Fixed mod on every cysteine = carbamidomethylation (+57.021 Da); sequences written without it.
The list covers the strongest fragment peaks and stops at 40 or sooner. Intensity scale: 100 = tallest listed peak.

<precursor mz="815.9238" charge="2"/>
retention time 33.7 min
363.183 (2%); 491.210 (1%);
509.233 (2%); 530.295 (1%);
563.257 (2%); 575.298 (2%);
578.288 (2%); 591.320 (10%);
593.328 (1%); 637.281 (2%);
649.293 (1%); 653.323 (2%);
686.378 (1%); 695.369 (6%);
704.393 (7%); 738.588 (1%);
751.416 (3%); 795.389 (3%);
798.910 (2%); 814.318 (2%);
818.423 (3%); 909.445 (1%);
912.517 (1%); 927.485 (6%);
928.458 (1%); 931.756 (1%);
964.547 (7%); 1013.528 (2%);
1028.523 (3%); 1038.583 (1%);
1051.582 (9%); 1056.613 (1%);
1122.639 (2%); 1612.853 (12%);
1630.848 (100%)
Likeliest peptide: EIHEASFILPTFAR, 0.90
PTMs: none
Share of listed intensity explained: 70%
Bond coverage: 6 of 13
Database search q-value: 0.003
Protein match: PABS domain-containing protein (PDIGIT_LOCUS5701, A0A9W4XIA6)
Residues: 326-339
Precursor neutral mass: 1629.833 Da
Peak labels: 509.233 b4 | 591.320 y5 | 649.293 b6-H2O | 704.393 y6 | 751.416 y13 2+ | 909.445 b8-H2O | 964.547 y8 | 1051.582 y9 | 1122.639 y10 | 1630.848 prec

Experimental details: The biological material was derived from Periconia digitata. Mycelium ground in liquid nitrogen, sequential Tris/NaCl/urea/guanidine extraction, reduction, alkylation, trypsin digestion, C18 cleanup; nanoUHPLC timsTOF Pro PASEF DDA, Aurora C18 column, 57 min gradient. Recorded for this sample: strain: Y3 (CNCM I-4278); material: mycelium. Protease used: trypsin. Acquisition instrument: timsTOF Pro.